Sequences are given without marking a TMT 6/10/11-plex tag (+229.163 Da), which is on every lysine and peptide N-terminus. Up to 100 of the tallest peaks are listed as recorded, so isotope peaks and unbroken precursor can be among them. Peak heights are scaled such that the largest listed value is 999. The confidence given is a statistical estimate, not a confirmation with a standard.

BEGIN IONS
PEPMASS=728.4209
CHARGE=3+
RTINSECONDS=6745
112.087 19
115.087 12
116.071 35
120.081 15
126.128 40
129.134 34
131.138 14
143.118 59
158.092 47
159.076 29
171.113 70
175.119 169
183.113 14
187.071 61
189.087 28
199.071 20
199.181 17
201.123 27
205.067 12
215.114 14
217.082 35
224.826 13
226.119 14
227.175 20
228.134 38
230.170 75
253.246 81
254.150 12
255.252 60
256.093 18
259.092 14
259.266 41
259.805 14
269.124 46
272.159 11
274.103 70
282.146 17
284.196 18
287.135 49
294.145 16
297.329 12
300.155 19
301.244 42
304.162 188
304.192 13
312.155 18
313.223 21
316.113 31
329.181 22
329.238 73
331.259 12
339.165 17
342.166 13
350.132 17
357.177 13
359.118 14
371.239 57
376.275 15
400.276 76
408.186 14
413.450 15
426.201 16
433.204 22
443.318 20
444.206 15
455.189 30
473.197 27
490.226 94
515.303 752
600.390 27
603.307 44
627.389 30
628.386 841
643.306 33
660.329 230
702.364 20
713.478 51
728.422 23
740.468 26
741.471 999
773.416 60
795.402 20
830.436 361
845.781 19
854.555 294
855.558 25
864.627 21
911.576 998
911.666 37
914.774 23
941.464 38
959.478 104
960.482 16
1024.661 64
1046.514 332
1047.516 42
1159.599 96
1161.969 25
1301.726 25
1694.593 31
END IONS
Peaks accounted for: 175.119 y1 +R | 304.162 y2 +E | 433.204 y3 +E | 490.226 y4 +G | 603.307 y5 +L | 660.329 y6 +G | 773.416 y7 +L | 830.436 y8 +G | 959.478 y9 +E | 1046.514 y10 +S | 1159.599 y11 +L | 329.238 b1 +V | 400.276 b2 +A | 515.303 b3 +D | 628.386 b4 +I | 741.471 b5 +L | 854.555 b6 +L | 911.576 b7 +G | 1024.661 b8 +L | 158.092 y1-17 | 287.135 y2-17 | 473.197 y4-17 | 643.306 y6-17 | 941.464 y9-18 | 301.244 a1 | 600.390 a4 | 713.478 a5 | 728.422 parent(3+) | 143.118 internal LG-28 | 159.076 internal AD-28 | 171.113 internal LG | 183.113 internal LS-18 | 187.071 internal AD | 189.087 internal SE-28 | 199.071 internal SE-18 | 199.181 internal IL-28 | 201.123 internal LS | 217.082 internal SE | 227.175 internal IL | 228.134 internal GLG | 256.093 internal SEG-18 | 259.092 internal EE | 274.103 internal SEG | 284.196 internal LLG | 300.155 internal ADI | 316.113 internal GEE | 357.177 internal EGLG | 112.087 immonium R-17 | 230.170 cleaved tag | 126.128 tag reporter | 129.134 tag reporter | 131.138 tag reporter | 855.558 b6 iso1 | 960.482 y9 iso1 | 1047.516 y10 iso1
Candidates:
1) VADILLGLLSEGLGLGEER (high)
Molecular formula: C94[13C]4H168N23[15N]O31
Mass error: -0.1 ppm
Share of listed intensity explained: 87%
Bonds covered: 18 of 18
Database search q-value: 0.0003
Observed mass: 2182.241 Da

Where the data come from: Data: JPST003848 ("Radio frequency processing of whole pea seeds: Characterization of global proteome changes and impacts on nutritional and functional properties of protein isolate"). Organism: Lathyrus oleraceus subsp. oleraceus. Recorded for this sample: material: seed protein isolate. The digesting enzyme was trypsin. Measurements were performed with Q Exactive as the instrument.